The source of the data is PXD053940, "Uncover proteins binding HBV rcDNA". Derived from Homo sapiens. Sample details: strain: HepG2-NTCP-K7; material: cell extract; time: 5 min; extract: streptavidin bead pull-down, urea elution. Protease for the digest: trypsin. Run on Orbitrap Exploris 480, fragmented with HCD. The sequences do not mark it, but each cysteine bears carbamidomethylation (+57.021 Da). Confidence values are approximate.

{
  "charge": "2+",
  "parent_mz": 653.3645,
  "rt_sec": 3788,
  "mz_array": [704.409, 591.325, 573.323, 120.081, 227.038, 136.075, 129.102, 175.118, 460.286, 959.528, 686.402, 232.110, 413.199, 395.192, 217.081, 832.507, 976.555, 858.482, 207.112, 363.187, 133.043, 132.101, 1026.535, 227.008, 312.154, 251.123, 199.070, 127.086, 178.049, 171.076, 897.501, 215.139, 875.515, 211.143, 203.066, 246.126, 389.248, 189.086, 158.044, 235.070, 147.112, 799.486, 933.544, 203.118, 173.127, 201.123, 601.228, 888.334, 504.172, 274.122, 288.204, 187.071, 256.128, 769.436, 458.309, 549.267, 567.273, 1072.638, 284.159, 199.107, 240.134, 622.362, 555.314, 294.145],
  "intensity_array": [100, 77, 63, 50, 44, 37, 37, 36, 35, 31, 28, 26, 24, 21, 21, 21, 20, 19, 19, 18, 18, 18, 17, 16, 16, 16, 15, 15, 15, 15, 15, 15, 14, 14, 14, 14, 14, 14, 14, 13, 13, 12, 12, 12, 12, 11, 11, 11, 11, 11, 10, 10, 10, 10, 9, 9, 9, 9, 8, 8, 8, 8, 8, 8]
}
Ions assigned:
* 173.127 = int. SL-CO
* 175.118 = y_1
* 189.086 = a_2
* 199.070 = b_2-H2O
* 201.123 = int. SL
* 215.139 = int. LT
* 217.081 = b_2
* 288.204 = y_2
* 312.154 = b_3-H2O
* 389.248 = y_3
* 413.199 = b_4-H2O
* 460.286 = y_4
* 573.323 = y_5-H2O
* 591.325 = y_5
* 686.402 = y_6-H2O
* 704.409 = y_6
* 858.482 = y_7-NH3
* 875.515 = y_7
* 959.528 = y_8-NH3
* 976.555 = y_8
Putative peptide: ESLTK[+43.0058]LMATLR 0.90
Modifications: carbamylation on K5
Calculated monoisotopic mass: 1304.7122 Da
Error: +1.7 ppm
Explained intensity: 45%
Taxon: Homo sapiens
Neutral mass: 1304.714 Da
Residues whose order the peaks leave open: E1-S2